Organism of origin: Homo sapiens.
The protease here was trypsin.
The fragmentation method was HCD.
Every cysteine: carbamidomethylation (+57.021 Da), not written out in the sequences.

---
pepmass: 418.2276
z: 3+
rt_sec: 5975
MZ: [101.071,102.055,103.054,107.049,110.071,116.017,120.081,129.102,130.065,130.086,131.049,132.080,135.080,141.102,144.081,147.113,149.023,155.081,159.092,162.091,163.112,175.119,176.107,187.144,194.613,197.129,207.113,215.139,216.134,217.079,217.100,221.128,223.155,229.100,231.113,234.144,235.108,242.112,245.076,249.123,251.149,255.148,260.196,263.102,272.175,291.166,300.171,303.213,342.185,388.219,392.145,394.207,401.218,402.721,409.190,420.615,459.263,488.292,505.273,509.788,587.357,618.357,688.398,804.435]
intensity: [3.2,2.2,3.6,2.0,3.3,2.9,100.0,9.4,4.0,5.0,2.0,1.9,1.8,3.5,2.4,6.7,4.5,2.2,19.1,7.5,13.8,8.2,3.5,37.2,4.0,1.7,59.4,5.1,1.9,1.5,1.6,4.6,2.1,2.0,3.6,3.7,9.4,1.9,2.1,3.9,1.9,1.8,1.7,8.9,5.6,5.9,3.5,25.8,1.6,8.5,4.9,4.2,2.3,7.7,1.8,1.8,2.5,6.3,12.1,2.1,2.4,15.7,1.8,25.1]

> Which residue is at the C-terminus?
Arginine, written R.

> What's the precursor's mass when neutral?
1251.661 Da [(m/z − 1.00728) × 3].

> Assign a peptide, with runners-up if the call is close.
#1 SFTIWLSDKR: 99%

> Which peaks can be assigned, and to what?
Imm-F = 120.081, a2 = 207.113, int TI-CO = 187.144, y2 = 303.213, y6 = 804.435, Imm-W = 159.092, y5 = 618.357, y4 = 505.273, b2 = 235.108, y1 = 175.119, y6(2+) = 402.721, int IW-CO = 272.175, int TI = 215.139, int FT-CO = 221.128, y6-NH3(2+) = 394.207, int FT = 249.123, int FT-H2O = 231.113, int IW = 300.171, y7(2+) = 459.263, y3-NH3 = 401.218, y8(2+) = 509.788, int TI-H2O = 197.129, b2-H2O = 217.100

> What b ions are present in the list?
b2.

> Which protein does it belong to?
Desmocollin-3 (DSC3, Q14574), residues 93 to 102.

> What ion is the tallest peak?
m/z 120.081 represents Imm-F, namely the immonium ion of phenylalanine.

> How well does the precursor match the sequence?
The calculated m/z is 418.2277, so the error is -0.2 ppm.